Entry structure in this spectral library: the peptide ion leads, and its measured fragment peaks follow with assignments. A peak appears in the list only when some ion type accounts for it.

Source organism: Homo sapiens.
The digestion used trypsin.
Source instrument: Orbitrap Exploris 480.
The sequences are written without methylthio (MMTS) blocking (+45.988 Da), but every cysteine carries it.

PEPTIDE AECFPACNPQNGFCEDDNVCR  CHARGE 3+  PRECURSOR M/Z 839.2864
102.054,13(imm(E)) 120.080,51(imm(F)) 169.096,8(PA internal) 173.090,32(a2+) 175.118,10(y1+) 201.087,76(b2+)
226.118,24(PQ internal) 245.129,7(FP internal) 318.095,8(PAC internal) 324.115,12(y2+) 340.162,11(NPQ internal) 350.085,42(b3+)
432.138,22(PACN internal) 537.224,16(y4+) 652.254,28(y5+) 767.278,26(y6+) 794.785,30(y13++) 896.323,31(y7+)
1045.318,100(y8+) 1249.413,40(y10+) 1363.466,46(y11+)
Assignment confidence: 99%

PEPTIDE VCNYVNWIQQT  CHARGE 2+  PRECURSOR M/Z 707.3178
101.070,36(imm(Q)) 120.068,36(y1+) 159.091,56(imm(W)) 221.077,41(a2+) 230.112,100(y2-H2O+) 242.151,19(IQ internal)
257.124,31(QQ internal) 264.046,26(CN internal) 273.136,15(NW-CO internal) 278.113,17(NY internal) 301.129,37(NW internal) 358.170,65(y3-H2O+)
363.116,71(b3+) 377.183,25(NYV internal) 400.199,24(VNW internal) 414.213,20(NWI internal) 498.184,48(a4+) 526.178,56(b4+)
625.248,21(b5+) 722.271,16(b6-NH3+) 739.289,19(b6+) 908.344,29(b7-NH3+) 925.371,43(b7+)
Assignment confidence: 99%

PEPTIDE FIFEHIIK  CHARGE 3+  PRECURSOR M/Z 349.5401
120.080,100(imm(F)) 130.086,6(y1-NH3+) 147.112,11(y1+) 233.165,20(a2+) 243.149,2(b2-H2O+) 260.196,5(y2+)
267.109,3(EH internal) 373.281,4(y3+) 380.191,5(EHI internal) 393.729,10(y6++) 414.176,12(FEH internal) 510.338,7(y4+)
527.263,9(IFEH internal) 639.378,11(y5+) 786.454,7(y6+)
Assignment confidence: 99%

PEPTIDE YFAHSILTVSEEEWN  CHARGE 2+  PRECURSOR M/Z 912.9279
102.055,12(imm(E)) 110.071,8(imm(H)) 133.061,16(y1+) 136.076,12(imm(Y)) 159.091,100(imm(W)) 259.094,15(EE internal)
302.115,42(y2-NH3+) 319.139,34(y2+) 606.268,13(b5+) 701.339,18(b6-H2O+) 719.350,24(b6+) 832.443,24(b7+)
933.474,20(b8+) 1014.549,31(b9-H2O+) 1032.545,21(b9+) 1101.570,20(b10-H2O+) 1506.717,42(b13+)
Assignment confidence: 99%

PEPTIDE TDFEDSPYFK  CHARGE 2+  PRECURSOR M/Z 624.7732
120.080,100(imm(F)) 130.085,12(y1-NH3+) 136.076,10(imm(Y)) 147.112,19(y1+) 189.087,26(a2+) 217.082,51(b2+)
554.301,29(y4+) 641.328,34(y5+) 756.355,66(y6+) 885.403,49(y7+) 1032.471,43(y8+)
Assignment confidence: 99%